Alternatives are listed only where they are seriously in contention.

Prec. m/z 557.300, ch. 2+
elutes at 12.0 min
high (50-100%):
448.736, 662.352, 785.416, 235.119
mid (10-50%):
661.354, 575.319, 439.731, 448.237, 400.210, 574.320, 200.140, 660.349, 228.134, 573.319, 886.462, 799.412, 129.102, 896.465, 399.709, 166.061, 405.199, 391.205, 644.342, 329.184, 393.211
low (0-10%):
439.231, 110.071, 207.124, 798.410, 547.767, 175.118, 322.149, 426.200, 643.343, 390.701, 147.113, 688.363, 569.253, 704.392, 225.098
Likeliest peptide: NLTPAEGAVNK
Estimated probability: 80%
Other possibilities: something else (confidence 20%)
Peak identities:
m/z 147.113: y1+
m/z 688.363: y7+
m/z 785.416: y8+
m/z 393.211: y8++
m/z 886.462: y9+
m/z 228.134: b2+
m/z 329.184: b3+
m/z 129.102: y1-H2O+
m/z 200.140: a2+

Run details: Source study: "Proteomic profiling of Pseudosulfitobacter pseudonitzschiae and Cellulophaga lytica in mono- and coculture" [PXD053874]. The study's record names Cellulophaga lytica and Pseudosulfitobacter pseudonitzschiae. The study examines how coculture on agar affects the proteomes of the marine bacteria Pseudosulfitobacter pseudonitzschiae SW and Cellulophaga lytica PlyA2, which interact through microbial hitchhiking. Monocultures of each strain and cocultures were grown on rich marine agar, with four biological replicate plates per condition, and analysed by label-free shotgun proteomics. Digested with trypsin. Instrument = Orbitrap Exploris 480; fragmentation = HCD.